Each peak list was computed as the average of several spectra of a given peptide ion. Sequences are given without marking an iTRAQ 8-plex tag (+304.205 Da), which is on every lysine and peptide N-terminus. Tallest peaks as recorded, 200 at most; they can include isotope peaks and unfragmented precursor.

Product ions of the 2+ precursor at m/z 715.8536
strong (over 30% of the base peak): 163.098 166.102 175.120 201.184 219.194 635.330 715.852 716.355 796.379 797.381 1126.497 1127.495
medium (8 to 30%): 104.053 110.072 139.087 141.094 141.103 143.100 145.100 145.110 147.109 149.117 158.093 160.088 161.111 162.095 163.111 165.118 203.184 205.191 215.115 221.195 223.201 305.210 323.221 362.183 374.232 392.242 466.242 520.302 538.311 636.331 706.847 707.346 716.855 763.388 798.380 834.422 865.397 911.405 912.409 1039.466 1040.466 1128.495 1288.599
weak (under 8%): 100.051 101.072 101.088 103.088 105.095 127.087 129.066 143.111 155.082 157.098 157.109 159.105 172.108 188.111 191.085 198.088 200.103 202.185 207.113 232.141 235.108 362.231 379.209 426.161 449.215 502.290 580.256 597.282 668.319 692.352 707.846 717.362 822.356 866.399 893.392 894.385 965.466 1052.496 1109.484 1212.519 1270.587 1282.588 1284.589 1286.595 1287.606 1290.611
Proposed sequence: SQN(deam)GAAMSFGR
Confidence: high
PTMs: deamidation on N3; Molecular formula: C52[13C]7H95N18[15N]O20S; Theoretical neutral mass: 1429.6927 Da; Matched intensity: 49%; Source protein: Formate acetyltransferase 1 (pflB, P09373); Residues the ladder does not order: none
Fragment matches: y(1) = 175.120, y(2) = 232.141, y(3) = 379.209, y(4) = 466.242, y(5) = 597.282, y(6) = 668.319, y(8) = 796.379, y(9) = 911.405, y(10) = 1039.466, b(1) = 392.242, b(2) = 520.302, b(3) = 635.330, b(4) = 692.352, b(5) = 763.388, b(6) = 834.422, b(7) = 965.466, b(8) = 1052.496, y(1)-H2O = 157.109, y(1)-NH3 = 158.093, y(2)-NH3 = 215.115, y(3)-NH3 = 362.183, y(4)-NH3 = 449.215, y(5)-NH3 = 580.256, y(9)-H2O = 893.392, y(9)-NH3 = 894.385, b(2)-H2O = 502.290, precursor-H2O++ = 706.847, precursor-NH3++ = 707.346, precursor++ = 715.852, int. GAA = 200.103, Q immonium = 101.072, M immonium = 104.053, intact tag = 305.210, b(3) isotope = 636.331, precursor-NH3++ isotope = 707.846, precursor++ isotope = 716.355, precursor++ 2nd isotope = 716.855, precursor++ 3rd isotope = 717.362, y(8) isotope = 797.381, y(8) 2nd isotope = 798.380, y(9) isotope = 912.409, y(10) isotope = 1040.466

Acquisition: Source species: Escherichia coli. Fragmentation was carried out by HCD.